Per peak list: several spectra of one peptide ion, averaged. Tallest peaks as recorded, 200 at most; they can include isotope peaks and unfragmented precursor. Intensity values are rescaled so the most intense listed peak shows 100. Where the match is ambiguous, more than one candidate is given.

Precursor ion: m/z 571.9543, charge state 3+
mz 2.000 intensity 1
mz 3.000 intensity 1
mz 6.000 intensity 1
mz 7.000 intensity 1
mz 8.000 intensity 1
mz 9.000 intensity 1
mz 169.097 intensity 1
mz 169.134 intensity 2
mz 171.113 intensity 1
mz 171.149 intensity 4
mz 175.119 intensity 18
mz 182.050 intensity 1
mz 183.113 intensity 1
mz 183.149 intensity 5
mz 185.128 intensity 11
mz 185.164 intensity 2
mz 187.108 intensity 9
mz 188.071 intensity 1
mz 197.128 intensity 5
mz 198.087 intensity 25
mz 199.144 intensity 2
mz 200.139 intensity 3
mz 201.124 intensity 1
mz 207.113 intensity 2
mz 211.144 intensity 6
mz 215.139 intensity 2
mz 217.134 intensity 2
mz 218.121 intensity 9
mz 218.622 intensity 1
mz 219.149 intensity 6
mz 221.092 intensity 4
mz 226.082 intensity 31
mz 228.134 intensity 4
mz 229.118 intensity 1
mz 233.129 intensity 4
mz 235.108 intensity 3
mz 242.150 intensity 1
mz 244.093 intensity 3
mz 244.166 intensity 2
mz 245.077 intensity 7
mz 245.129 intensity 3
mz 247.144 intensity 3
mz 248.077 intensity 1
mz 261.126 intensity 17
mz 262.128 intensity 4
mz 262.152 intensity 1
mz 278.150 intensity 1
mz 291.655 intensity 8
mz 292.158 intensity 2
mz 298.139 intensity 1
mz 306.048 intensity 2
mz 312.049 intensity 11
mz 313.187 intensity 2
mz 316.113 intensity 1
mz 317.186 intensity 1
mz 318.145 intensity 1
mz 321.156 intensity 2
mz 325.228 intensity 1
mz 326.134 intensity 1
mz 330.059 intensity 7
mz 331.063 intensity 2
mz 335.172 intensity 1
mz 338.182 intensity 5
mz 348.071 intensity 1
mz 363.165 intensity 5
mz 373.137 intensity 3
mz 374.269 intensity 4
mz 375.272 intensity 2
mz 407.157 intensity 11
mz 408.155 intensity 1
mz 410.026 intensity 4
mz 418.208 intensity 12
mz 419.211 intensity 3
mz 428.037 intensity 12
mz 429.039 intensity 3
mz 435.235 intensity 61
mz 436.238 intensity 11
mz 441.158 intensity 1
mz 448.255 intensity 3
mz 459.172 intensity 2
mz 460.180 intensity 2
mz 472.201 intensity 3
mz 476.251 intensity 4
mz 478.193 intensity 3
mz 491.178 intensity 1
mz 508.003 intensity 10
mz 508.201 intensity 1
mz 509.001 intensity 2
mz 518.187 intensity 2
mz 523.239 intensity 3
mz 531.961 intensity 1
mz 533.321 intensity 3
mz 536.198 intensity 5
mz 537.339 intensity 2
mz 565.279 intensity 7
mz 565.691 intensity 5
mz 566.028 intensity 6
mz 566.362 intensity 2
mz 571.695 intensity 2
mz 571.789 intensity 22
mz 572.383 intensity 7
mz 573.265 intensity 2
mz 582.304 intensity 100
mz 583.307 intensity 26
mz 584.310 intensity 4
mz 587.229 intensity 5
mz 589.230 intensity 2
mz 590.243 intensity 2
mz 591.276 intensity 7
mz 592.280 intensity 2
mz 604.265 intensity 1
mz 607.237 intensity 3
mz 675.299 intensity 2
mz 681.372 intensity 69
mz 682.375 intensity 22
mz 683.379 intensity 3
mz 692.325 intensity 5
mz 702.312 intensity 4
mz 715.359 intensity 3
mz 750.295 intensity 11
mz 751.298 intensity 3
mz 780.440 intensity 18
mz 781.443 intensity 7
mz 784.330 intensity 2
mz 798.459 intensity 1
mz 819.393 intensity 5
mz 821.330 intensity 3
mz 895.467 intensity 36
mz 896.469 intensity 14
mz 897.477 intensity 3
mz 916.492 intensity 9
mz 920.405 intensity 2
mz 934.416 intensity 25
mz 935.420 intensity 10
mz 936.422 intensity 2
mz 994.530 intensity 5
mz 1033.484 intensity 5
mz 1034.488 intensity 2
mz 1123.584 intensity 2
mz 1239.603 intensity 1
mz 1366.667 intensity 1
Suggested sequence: IAYGADEVDVVFPYR
How sure: 99%
Modifications: none
Elemental formula: C80H116N18O24
Monoisotopic mass: 1712.8410 Da
Explained intensity: 67%
Bond coverage: 12 of 14
Protein match: Deoxyribose-phosphate aldolase (deoC, P0A6L0)
Labelled peaks: 171.149 internal-VV-CO; 175.119 y1; 185.128 b2; 199.144 internal-VV; 201.124 internal-EV-CO; 207.113 internal-AY-CO; 217.134 internal-FP-CO; 218.121 y3^2; 218.622 y3^2 iso1; 219.149 internal-VF-CO; 221.092 internal-YG; 229.118 internal-EV; 233.129 internal-PY-CO; 235.108 internal-AY; 244.093 internal-GAD; 245.077 internal-DE; 245.129 internal-FP; 247.144 internal-VF; 261.126 internal-PY; 262.128 internal-PY iso1; 291.655 y4^2; 292.158 y4^2 iso1; 316.113 internal-ADE; 321.156 y2-NH3; 338.182 y2; 363.165 internal-AYGA; 373.137 internal-GADE; 407.157 internal-YGAD; 408.155 internal-YGAD iso1; 418.208 y3-NH3; 419.211 y3-NH3 iso1; 435.235 y3; 436.238 y3 iso1; 448.255 a5; 459.172 internal-DEVD; 476.251 b5; 565.279 y4-NH3; 582.304 y4; 583.307 y4 iso1; 584.310 y4 iso2; 591.276 b6; 592.280 b6 iso1; 681.372 y5; 682.375 y5 iso1; 683.379 y5 iso2; 702.312 b7-H2O; 780.440 y6; 781.443 y6 iso1; 819.393 b8; 895.467 y7; 896.469 y7 iso1; 897.477 y7 iso2; 934.416 b9; 935.420 b9 iso1; 936.422 b9 iso2; 994.530 y8; 1033.484 b10; 1034.488 b10 iso1; 1123.584 y9; 1366.667 y12

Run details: Species of origin: Escherichia coli. Fragmentation type: HCD.